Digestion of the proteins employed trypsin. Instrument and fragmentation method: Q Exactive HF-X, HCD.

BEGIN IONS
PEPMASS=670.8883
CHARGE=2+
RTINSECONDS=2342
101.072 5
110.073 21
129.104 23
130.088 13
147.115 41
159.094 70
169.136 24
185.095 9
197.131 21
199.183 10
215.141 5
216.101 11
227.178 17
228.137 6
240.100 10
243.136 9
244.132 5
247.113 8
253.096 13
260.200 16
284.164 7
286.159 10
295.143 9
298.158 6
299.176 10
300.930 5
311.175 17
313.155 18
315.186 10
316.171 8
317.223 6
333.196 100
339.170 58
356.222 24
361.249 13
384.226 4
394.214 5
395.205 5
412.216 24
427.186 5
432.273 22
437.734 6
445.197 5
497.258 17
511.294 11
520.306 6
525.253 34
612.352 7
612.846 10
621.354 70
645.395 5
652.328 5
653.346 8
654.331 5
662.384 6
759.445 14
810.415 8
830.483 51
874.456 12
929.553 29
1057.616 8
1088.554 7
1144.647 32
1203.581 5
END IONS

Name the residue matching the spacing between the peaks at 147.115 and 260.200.
Here the gap is 113.085, a match for leucine or isoleucine (L/I) with its residue mass of 113.084.

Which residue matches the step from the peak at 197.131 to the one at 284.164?
The spacing comes out at 87.033. That corresponds to serine (S), residue mass 87.032.

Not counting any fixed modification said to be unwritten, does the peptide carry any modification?
No modifications to list.

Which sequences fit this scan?
VPSQVANNVATLK (confidence 99%)

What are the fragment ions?
  621.354 y(12) 2+
  830.483 y(8)
  147.115 y(1)
  1144.647 y(11)
  929.553 y(9)
  169.136 a(2)
  129.104 y(1)-H2O
  197.131 b(2)
  313.155 PSQ internal
  260.200 y(2)
  759.445 y(7)
  361.249 y(3)
  130.088 y(1)-NH3
  511.294 b(5)
  299.176 QVA internal
  612.846 y(12)-NH3 2+
  295.143 PSQ-H2O internal
  810.415 b(8)
  1057.616 y(10)
  284.164 b(3)
  612.352 y(12)-H2O 2+
  520.306 y(10)-H2O 2+
  394.214 b(4)-H2O
  101.072 Imm-Q
  645.395 y(6)

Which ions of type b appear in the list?
b2, b3, b5 and b8.

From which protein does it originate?
Aldo/keto reductase (KII88_05925, A0AB35FZC0, Leuconostoc gelidum), residues 276 to 288.

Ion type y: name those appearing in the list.
y1, y2, y3, y6, y7, y8, y9, y10, y11 and y12.

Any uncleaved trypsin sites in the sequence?
No site was missed.